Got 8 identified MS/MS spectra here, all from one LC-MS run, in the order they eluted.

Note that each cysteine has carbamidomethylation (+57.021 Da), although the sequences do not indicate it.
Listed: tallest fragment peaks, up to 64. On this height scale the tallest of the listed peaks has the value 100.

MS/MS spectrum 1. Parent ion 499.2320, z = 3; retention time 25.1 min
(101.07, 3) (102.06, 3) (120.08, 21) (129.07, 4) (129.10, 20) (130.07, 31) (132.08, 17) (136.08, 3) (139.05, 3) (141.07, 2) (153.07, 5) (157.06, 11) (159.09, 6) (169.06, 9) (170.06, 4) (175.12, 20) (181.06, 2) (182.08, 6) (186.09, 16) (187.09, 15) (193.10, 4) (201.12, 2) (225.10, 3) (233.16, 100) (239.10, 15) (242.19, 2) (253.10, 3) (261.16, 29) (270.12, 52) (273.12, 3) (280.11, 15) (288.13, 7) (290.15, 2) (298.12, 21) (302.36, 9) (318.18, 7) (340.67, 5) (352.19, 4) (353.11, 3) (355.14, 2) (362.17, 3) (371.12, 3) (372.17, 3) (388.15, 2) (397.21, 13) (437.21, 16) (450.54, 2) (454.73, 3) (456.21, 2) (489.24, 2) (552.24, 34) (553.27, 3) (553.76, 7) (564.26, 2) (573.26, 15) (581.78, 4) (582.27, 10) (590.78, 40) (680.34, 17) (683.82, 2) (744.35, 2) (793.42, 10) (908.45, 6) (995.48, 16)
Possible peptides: {"EWGQSDLKDFDR": "99%"}
Mods: none | Bonds covered: 10 of 11
Assignments: 101.07 -> immonium Q; 102.06 -> a1; 120.08 -> immonium F; 159.09 -> immonium W; 175.12 -> y1; 273.12 -> y2-NH3; 288.13 -> a2; 290.15 -> y2; 298.12 -> b2-H2O; 340.67 -> y5++; 355.14 -> b3-H2O; 372.17 -> int WGQ; 388.15 -> int GQSD; 397.21 -> y6++; 437.21 -> y3; 454.73 -> y7++; 489.24 -> y8-H2O++; 552.24 -> y4; 553.27 -> y9-H2O++; 553.76 -> y9-NH3++; 581.78 -> y10-H2O++; 582.27 -> y10-NH3++; 590.78 -> y10++; 680.34 -> y5; 683.82 -> y11++; 793.42 -> y6; 908.45 -> y7; 995.48 -> y8

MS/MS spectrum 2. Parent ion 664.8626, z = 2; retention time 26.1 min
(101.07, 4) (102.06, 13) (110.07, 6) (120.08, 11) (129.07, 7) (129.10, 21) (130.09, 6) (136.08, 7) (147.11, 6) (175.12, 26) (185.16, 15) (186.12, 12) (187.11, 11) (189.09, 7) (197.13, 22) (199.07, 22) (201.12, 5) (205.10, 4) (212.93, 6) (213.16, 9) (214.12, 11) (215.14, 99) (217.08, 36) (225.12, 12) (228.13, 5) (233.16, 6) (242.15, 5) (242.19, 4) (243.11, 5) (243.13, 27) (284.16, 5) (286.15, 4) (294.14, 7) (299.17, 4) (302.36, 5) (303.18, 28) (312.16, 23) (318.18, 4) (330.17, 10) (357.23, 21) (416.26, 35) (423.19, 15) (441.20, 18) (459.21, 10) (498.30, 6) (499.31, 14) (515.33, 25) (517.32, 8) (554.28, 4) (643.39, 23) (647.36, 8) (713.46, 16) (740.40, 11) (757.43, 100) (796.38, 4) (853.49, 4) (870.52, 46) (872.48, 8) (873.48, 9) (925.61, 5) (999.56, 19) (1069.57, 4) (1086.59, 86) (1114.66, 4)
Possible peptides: {"EISEINQVIQR": "99%"}
Mods: none | Bonds covered: 9 of 10
Assignments: 101.07 -> immonium Q; 102.06 -> a1; 175.12 -> y1; 185.16 -> int VI-CO; 189.09 -> int SE-CO; 199.07 -> int SE-H2O; 201.12 -> int IS; 213.16 -> int VI; 215.14 -> a2; 217.08 -> int SE; 225.12 -> b2-H2O; 228.13 -> int IN; 242.15 -> int IQ; 243.11 -> int NQ; 243.13 -> b2; 286.15 -> y2-NH3; 303.18 -> y2; 312.16 -> b3-H2O; 330.17 -> b3; 416.26 -> y3; 441.20 -> b4-H2O; 459.21 -> b4; 498.30 -> y4-NH3; 515.33 -> y4; 554.28 -> b5-H2O; 643.39 -> y5; 740.40 -> y6-NH3; 757.43 -> y6; 796.38 -> b7-H2O; 853.49 -> y7-NH3; 870.52 -> y7; 999.56 -> y8; 1069.57 -> y9-NH3; 1086.59 -> y9

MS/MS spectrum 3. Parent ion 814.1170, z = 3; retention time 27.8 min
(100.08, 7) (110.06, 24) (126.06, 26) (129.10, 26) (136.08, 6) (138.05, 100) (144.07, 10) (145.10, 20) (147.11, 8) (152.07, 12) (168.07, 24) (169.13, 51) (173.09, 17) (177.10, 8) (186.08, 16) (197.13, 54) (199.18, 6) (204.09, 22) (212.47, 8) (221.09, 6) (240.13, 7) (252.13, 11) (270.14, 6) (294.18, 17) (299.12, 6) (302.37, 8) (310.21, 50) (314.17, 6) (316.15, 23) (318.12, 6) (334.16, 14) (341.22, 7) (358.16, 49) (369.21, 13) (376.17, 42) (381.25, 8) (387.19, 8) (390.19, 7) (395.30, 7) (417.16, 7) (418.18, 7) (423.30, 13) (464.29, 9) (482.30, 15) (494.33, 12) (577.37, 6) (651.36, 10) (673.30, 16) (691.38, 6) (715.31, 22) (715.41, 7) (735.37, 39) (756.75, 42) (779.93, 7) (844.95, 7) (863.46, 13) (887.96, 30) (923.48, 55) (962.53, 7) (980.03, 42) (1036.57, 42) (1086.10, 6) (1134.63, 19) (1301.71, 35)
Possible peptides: {"ATPVLIASEEKPEIVKPTNEFK": "99%"}
Mods: none | Bonds covered: 14 of 21
Assignments: 129.10 -> y1-H2O; 145.10 -> a2; 147.11 -> y1; 173.09 -> b2; 252.13 -> b3-H2O; 270.14 -> b3; 294.18 -> y2; 310.21 -> int PVL; 341.22 -> a4; 369.21 -> b4; 387.19 -> int EEK; 417.16 -> int ASEE; 423.30 -> int PVLI; 464.29 -> b5-H2O; 482.30 -> b5; 494.33 -> int PVLIA; 577.37 -> b6-H2O; 651.36 -> y11++; 715.41 -> y12++; 735.37 -> y6; 756.75 -> y20+++; 779.93 -> y13++; 863.46 -> y7; 887.96 -> y15++; 923.48 -> y16++; 962.53 -> y8; 980.03 -> y17++; 1036.57 -> y18++; 1086.10 -> y19++; 1134.63 -> y20++; 1301.71 -> y11

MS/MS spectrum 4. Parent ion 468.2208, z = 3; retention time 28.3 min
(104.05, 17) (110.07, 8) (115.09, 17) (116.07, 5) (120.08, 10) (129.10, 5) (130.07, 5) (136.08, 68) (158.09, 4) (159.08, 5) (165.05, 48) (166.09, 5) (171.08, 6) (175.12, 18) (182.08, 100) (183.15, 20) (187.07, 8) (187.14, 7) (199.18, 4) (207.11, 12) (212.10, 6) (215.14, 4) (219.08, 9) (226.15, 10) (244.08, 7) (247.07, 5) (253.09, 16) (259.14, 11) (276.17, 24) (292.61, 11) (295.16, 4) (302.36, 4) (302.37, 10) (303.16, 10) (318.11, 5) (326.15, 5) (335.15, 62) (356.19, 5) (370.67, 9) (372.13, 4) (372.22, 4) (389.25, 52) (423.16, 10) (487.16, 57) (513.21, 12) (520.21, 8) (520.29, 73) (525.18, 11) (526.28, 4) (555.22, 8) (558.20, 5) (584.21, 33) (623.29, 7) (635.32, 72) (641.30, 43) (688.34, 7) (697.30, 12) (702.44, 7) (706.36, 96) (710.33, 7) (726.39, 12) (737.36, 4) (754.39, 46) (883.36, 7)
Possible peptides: {"SM(ox)HDPIADMLTR": "98%"}
Mods: oxidation on M2 | Bonds covered: 9 of 11
Assignments: 104.05 -> immonium M; 110.07 -> immonium H; 158.09 -> y1-NH3; 159.08 -> int AD-CO; 171.08 -> b2-CH4SO; 175.12 -> y1; 187.07 -> int AD; 187.14 -> int LT-CO; 215.14 -> int LT; 219.08 -> int DM-CO; 244.08 -> b4++; 247.07 -> int DM; 253.09 -> int HD; 259.14 -> y2-NH3; 276.17 -> y2; 292.61 -> b5++; 318.11 -> int ADM; 372.13 -> b3; 372.22 -> y3-NH3; 389.25 -> y3; 423.16 -> b4-CH4SO; 487.16 -> b4; 520.21 -> b5-CH4SO; 520.29 -> y4; 584.21 -> b5; 635.32 -> y5; 688.34 -> y6-H2O; 697.30 -> b6; 706.36 -> y6; 883.36 -> b8

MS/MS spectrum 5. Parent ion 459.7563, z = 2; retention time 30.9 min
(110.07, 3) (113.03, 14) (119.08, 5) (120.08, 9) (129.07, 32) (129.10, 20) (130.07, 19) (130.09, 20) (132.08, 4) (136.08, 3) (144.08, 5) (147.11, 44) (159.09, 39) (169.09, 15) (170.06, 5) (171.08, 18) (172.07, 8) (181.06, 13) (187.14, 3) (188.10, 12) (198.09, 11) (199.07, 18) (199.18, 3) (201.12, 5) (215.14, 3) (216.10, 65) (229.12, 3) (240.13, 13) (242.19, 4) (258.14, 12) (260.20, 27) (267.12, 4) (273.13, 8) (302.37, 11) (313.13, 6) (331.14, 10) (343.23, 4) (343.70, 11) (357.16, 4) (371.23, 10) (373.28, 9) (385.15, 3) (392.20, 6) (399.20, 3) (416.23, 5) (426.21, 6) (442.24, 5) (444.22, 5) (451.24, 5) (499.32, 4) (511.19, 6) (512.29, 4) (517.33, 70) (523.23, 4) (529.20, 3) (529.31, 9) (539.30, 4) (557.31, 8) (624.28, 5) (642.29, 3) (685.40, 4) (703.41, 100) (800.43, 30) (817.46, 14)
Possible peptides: {"TNWGSLLK": "99%"}
Mods: none | Bonds covered: 6 of 7
Assignments: 129.10 -> y1-H2O; 130.09 -> y1-NH3; 147.11 -> y1; 159.09 -> immonium W; 188.10 -> a2; 198.09 -> b2-H2O; 199.07 -> b2-NH3; 201.12 -> int SL; 216.10 -> b2; 240.13 -> int GSL-H2O; 242.19 -> y2-H2O; 258.14 -> int GSL; 260.20 -> y2; 313.13 -> int WGS-H2O; 331.14 -> int WGS; 343.70 -> y6-NH3++; 371.23 -> int GSLL; 373.28 -> y3; 385.15 -> b3-NH3; 444.22 -> int WGSL; 451.24 -> p-NH3++; 499.32 -> y5-H2O; 517.33 -> y5; 529.20 -> b5-NH3; 642.29 -> b6-NH3; 685.40 -> y6-H2O; 703.41 -> y6; 800.43 -> y7-NH3; 817.46 -> y7

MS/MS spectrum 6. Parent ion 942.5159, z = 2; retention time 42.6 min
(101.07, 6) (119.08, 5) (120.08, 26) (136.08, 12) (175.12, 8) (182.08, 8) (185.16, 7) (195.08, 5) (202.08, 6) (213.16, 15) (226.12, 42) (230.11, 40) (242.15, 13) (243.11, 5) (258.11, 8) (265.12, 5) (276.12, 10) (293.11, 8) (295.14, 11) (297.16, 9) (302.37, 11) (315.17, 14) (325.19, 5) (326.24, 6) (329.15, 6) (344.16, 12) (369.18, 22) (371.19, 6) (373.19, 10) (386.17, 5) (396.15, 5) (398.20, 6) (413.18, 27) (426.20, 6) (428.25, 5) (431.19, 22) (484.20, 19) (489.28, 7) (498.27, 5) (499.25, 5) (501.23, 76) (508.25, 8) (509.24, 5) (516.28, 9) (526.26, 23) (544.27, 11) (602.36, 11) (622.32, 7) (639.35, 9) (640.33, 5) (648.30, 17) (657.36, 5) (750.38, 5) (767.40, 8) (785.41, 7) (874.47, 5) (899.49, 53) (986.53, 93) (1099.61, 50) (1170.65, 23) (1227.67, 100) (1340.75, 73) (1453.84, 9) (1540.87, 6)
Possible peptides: {"TQNSILGAISPAELNSIR": "99%"}
Mods: none | Bonds covered: 12 of 17
Assignments: 101.07 -> immonium Q; 175.12 -> y1; 202.08 -> int NS; 230.11 -> b2; 242.15 -> int LGA; 243.11 -> int QN; 297.16 -> int NSI-H2O; 315.17 -> int NSI; 344.16 -> b3; 413.18 -> b4-H2O; 428.25 -> int NSIL; 431.19 -> b4; 489.28 -> y4; 516.28 -> a5; 526.26 -> b5-H2O; 544.27 -> b5; 602.36 -> y5; 639.35 -> b6-H2O; 640.33 -> b6-NH3; 657.36 -> b6; 767.40 -> b8-H2O; 785.41 -> b8; 899.49 -> y8; 986.53 -> y9; 1099.61 -> y10; 1170.65 -> y11; 1227.67 -> y12; 1340.75 -> y13; 1453.84 -> y14; 1540.87 -> y15

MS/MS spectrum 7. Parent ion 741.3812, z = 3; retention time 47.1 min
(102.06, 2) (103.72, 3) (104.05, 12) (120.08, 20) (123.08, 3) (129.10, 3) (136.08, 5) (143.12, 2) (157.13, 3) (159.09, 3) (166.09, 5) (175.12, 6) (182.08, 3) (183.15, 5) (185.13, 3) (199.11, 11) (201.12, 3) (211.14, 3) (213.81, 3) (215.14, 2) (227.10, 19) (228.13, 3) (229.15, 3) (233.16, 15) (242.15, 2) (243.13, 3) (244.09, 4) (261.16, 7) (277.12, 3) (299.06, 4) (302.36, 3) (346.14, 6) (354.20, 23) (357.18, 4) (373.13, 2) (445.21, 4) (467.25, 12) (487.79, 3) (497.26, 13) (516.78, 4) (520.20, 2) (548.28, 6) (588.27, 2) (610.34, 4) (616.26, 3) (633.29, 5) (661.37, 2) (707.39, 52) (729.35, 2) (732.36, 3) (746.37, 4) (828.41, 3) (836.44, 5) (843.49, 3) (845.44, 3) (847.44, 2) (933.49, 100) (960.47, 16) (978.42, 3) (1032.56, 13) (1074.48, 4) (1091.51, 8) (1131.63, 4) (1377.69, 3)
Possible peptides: {"IFENELVDMVVPEPLGGAHR": "99%"}
Mods: none | Bonds covered: 13 of 19
Assignments: 102.06 -> immonium E; 104.05 -> immonium M; 120.08 -> immonium F; 175.12 -> y1; 183.15 -> int PL-CO; 199.11 -> int PE-CO; 211.14 -> int PL; 215.14 -> int EL-CO; 227.10 -> int PE; 228.13 -> int LGG; 233.16 -> a2; 243.13 -> int EL; 244.09 -> int EN; 261.16 -> b2; 277.12 -> int FE; 346.14 -> int VDM; 354.20 -> y7++; 357.18 -> int NEL; 373.13 -> int ENE; 445.21 -> int VDMV; 467.25 -> y9++; 497.26 -> y5; 516.78 -> y10++; 520.20 -> int FENE; 610.34 -> y6; 616.26 -> b5-NH3; 633.29 -> b5; 707.39 -> y7; 729.35 -> b6-NH3; 746.37 -> b6; 828.41 -> b7-NH3; 836.44 -> y8; 845.44 -> b7; 933.49 -> y9; 960.47 -> b8; 1032.56 -> y10; 1074.48 -> b9-NH3; 1091.51 -> b9; 1131.63 -> y11; 1377.69 -> y13

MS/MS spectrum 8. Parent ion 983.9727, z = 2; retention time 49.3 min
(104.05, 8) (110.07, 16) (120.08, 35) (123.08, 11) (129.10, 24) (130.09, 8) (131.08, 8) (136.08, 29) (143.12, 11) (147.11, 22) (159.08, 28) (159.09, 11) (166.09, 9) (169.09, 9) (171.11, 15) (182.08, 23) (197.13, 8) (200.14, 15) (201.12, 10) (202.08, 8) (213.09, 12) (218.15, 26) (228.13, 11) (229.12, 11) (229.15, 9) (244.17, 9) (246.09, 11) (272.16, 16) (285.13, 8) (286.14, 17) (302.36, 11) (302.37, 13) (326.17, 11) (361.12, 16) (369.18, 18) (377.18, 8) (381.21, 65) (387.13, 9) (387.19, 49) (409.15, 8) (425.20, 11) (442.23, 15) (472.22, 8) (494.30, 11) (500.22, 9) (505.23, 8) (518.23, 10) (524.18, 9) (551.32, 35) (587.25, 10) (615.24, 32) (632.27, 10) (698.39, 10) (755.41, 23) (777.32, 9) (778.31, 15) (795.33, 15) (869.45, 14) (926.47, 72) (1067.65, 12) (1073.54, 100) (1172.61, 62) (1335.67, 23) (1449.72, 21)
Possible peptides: {"TGLDMNYVFGNGFGIYAK": "99%"}
Mods: none | Bonds covered: 16 of 17
Assignments: 104.05 -> immonium M; 120.08 -> immonium F; 129.10 -> y1-H2O; 130.09 -> y1-NH3; 131.08 -> a2; 136.08 -> immonium Y; 143.12 -> int GL-CO; 147.11 -> y1; 159.08 -> b2; 171.11 -> int GL; 200.14 -> y2-H2O; 201.12 -> y2-NH3; 218.15 -> y2; 229.12 -> int LD; 244.17 -> a3; 246.09 -> int MN; 272.16 -> b3; 286.14 -> int GLD; 361.12 -> int DMN; 369.18 -> b4-H2O; 377.18 -> int NYV; 381.21 -> y3; 387.19 -> b4; 409.15 -> int MNY; 494.30 -> y4; 500.22 -> b5-H2O; 518.23 -> b5; 524.18 -> int DMNY; 551.32 -> y5; 615.24 -> b6-NH3; 632.27 -> b6; 698.39 -> y6; 755.41 -> y7; 777.32 -> b7-H2O; 778.31 -> b7-NH3; 795.33 -> b7; 869.45 -> y8; 926.47 -> y9; 1073.54 -> y10; 1172.61 -> y11; 1335.67 -> y12; 1449.72 -> y13

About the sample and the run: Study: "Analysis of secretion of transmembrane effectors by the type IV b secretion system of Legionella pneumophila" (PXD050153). The sample analysed here came from Legionella pneumophila. Proteins were cut into peptides with trypsin. Acquisition details: instrument Q Exactive, fragmentation HCD.